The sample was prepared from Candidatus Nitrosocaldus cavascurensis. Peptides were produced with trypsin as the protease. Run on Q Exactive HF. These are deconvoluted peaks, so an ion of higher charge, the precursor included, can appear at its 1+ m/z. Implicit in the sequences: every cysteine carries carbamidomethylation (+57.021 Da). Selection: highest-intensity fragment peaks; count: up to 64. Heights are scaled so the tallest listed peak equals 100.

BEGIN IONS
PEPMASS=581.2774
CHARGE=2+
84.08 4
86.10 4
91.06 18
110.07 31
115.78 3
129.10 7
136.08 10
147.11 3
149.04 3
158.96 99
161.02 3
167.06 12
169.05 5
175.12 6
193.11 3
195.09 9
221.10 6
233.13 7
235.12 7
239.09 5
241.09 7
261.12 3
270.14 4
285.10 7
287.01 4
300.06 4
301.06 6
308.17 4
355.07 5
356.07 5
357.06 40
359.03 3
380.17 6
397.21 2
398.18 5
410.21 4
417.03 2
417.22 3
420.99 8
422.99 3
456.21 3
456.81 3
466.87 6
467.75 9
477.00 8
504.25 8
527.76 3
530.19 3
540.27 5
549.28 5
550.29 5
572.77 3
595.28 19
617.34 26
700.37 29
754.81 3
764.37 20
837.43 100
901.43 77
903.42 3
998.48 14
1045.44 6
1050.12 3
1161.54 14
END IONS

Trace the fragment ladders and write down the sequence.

Taking the precursor at m/z 581.2774 with its charge of 2+, we get a neutral mass of 1160.540 Da.

y series (read from the C-terminus; start 19.018, water plus a proton):
y1 175.12: +156.10 = R
y? 417.22: +242.10 = maybe N + Q; order not shown
y? 504.25: +87.03 = S
y? 617.34: +113.09 = L/I
y? 764.37: +147.03 = M(+15.99)
y? 901.43: +137.06 = H
y? 998.48: +97.05 = P
The last y ion falls 163.07 short of MH+, which corresponds to Y

Start at 1.007 (a proton) and follow the b series from the N-terminus:
b2 261.12: +260.11 = maybe L/I + M(+15.99), or P + Y; order not shown
b3 398.18: +137.06 = H

What the steps support is YPHM[Oxidation]LS[gap 242.10]R; they leave the rest open. Any L could be I.

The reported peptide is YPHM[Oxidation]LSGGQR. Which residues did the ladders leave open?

Gap 242.10 -> GGQ (242.102)
Calculated mass 1160.540 Da; observed 1160.540 Da.

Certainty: firm, 99%
Annotated peaks: {"imm L/I": 86.10, "imm H": 110.07, "imm Y": 136.08, "y1": 175.12, "a2": 233.13, "b2": 261.12, "b3-H2O": 380.17, "b3": 398.18, "y4": 417.22, "y5": 504.25, "p-CH4SO++": 549.28, "y6": 617.34, "y7-CH4SO": 700.37, "y7": 764.37, "y8-CH4SO": 837.43, "y8": 901.43, "y9": 998.48, "p": 1161.54}